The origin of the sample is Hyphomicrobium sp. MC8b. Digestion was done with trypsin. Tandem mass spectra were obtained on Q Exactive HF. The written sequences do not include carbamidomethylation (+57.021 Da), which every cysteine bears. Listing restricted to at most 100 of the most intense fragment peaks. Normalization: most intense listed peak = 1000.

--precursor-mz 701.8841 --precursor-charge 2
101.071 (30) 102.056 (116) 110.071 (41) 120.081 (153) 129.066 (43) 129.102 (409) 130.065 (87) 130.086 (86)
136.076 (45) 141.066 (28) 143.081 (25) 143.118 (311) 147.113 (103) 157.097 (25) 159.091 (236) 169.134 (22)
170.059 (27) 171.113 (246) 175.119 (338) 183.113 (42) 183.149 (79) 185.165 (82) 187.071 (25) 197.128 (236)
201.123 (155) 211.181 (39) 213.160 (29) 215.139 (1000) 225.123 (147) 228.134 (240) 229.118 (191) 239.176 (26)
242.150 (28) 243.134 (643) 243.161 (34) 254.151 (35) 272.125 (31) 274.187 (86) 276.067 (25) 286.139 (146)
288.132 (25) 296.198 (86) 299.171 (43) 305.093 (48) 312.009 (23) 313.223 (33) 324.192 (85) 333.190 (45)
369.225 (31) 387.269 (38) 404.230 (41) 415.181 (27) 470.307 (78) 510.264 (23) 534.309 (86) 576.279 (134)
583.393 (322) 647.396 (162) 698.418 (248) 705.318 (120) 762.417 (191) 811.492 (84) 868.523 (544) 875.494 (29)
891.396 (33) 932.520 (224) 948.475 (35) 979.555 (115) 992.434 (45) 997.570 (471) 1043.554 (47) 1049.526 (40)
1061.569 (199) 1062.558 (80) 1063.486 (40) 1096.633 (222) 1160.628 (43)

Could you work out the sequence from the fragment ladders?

Taking the precursor at m/z 701.8841 with its charge of 2+, we get a neutral mass of 1401.754 Da.

Reading the y ions from the C-terminus, with water plus a proton (19.018) as the start:
y1 175.119: +156.101 = R
y2 274.187: +99.068 = V
y3 387.269: +113.082 = L/I
y4 534.309: +147.040 = M(+15.99)
y5 647.396: +113.087 = L/I
y6 762.417: +115.021 = D
y7 875.494: +113.077 = L/I
y8 932.520: +57.026 = G
y9 1061.569: +129.049 = E
y10 1160.628: +99.059 = V
MH+ - last y ion: 242.13 = possibly E + L/I, or K + N (order not shown)

That gives [242.13]VEGLDLM(ox)LVR; these steps do not settle the rest. Each L may be isoleucine.

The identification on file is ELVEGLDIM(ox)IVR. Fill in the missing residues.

- EL: calculated 242.127, observed 242.13
Calculated mass 1401.754 Da; observed 1401.754 Da.

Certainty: 99%
Annotated peaks:
  175.12 y1
  274.19 y2
  387.27 y3
  534.31 y4
  647.40 y5
  762.42 y6
  875.49 y7
  932.52 y8
  1061.57 y9
  1160.63 y10
  243.13 b2
  470.31 y4-CH4SO
  583.39 y5-CH4SO
  698.42 y6-CH4SO
  868.52 y8-CH4SO
  997.57 y9-CH4SO
  1043.55 y9-H2O
  1096.63 y10-CH4SO
  225.12 b2-H2O
  324.19 b3-H2O
  510.26 b5-H2O
  102.06 a1
  215.14 a2
  286.14 internal-VEG
  415.18 internal-EGLD